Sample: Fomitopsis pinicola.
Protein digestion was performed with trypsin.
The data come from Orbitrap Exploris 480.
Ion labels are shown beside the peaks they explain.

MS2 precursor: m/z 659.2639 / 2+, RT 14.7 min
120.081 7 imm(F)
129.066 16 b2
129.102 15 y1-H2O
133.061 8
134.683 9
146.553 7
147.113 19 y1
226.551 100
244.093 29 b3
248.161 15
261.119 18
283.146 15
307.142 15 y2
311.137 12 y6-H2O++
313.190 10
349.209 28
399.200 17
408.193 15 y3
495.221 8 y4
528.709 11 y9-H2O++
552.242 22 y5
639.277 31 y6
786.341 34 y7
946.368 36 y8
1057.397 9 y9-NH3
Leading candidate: AGDQC[Carbamidomethyl]FSGSTC[Carbamidomethyl]K
Confidence: very strong, 99%
Modified residues: carbamidomethylation on C5 and carbamidomethylation on C11; Formula: C51H80N16O21S2; Intensity explained: 55%; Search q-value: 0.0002; Source protein: Plasma membrane ATPase (FOMPIDRAFT_1025507, S8FCA1); Protein positions: 248-259